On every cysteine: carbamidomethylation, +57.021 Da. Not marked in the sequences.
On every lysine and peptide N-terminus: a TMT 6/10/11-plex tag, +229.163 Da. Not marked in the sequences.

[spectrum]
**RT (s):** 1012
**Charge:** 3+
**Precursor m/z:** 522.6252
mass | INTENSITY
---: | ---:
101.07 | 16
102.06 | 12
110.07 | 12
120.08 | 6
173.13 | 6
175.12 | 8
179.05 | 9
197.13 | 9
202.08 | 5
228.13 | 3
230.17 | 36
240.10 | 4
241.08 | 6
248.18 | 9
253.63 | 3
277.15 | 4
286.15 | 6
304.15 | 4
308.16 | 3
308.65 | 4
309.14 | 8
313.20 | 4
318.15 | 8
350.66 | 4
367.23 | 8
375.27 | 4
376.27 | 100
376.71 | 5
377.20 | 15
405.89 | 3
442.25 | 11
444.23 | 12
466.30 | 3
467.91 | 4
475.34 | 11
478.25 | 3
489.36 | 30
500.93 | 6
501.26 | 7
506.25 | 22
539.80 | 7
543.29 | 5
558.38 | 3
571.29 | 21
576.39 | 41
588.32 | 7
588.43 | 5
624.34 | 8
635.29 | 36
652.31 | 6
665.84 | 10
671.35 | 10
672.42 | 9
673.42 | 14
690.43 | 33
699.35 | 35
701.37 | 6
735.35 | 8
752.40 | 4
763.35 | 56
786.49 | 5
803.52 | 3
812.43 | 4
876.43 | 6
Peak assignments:
101.07  imm(Q)
102.06  imm(E)
202.08  int NS
228.13  int IN
230.17  whole tag
376.27  y1
377.20  b1
442.25  b2-CH4SO
478.25  a2
489.36  y2
506.25  b2
558.38  y3-H2O
571.29  b3-CH4SO
576.39  y3
635.29  b3
672.42  y4-H2O
690.43  y4
699.35  b4-CH4SO
763.35  b4
786.49  y5-NH3
803.52  y5
876.43  b5
ID: M[Oxidation]EEQINSLK [99%]
PTMs: oxidation on M1
Elemental formula: C61[13C]8H118N14[15N]2O22S
Calculated monoisotopic mass: 1564.8536 Da
Intensity explained: 65%
Protein: Nucleoprotein TPR (TPR, A0A8V0ZIK0)
Location: 322-330
Species: Gallus gallus
Neutral mass: 1564.854 Da
Residues whose order the peaks leave open: none

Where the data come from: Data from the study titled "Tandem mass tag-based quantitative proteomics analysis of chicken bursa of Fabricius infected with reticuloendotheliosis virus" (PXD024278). The sample originates from Gallus gallus. The sample: strain: specific-pathogen-free chicken; material: bursa of Fabricius; fraction: 5. Peptides were generated by digestion with trypsin. Acquired on Q Exactive Plus with HCD.